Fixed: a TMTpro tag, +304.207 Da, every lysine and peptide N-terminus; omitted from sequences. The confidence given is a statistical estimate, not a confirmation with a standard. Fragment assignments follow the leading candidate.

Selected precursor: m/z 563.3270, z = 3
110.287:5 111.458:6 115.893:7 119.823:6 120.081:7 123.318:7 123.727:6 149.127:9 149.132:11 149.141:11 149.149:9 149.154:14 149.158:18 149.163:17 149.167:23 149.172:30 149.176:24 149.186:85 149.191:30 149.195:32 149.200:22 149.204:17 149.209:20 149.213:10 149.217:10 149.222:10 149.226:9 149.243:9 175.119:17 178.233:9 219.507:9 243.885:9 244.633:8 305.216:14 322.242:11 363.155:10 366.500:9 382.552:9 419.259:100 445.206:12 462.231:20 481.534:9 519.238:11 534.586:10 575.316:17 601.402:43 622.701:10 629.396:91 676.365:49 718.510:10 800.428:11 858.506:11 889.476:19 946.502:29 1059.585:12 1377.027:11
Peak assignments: 175.119 -> y1 +R, 462.231 -> y4 +SAE, 575.316 -> y5 +I, 676.365 -> y6 +T, 889.476 -> y8 +NV, 946.502 -> y9 +G, 1059.585 -> y10 +L, 419.259 -> b2 +GG, 629.396 -> b4 +PI, 445.206 -> y4-NH3, 601.402 -> a4, 305.216 -> tag ion
Proposed peptides:
1) GGPILGNVTISAER (0.99)
Elemental formula: C67[13C]7H127N19[15N]2O23 | Calculated monoisotopic mass: 1686.9589 Da | Backbone bonds with an ion: 8 of 13 | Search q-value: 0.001 | From protein: Mitotic-spindle organizing protein 2 (Mzt2, Q9CQ25) | Location: 112-125 | Protein's organism: Mus musculus | Order not fixed by the main ion series: G1-G2, P3-I4, N7-V8, S11-E13

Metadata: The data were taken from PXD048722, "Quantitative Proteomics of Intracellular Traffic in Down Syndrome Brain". In terms of species, the sample is from Mus musculus. Experimental condition: strain: Ts65Dn x B6C3F1 offspring; material: cerebral cortex synaptic fraction; extract: Triton-insoluble synaptic fraction. Enzymatic digestion was performed using trypsin. Spectra from Orbitrap Fusion.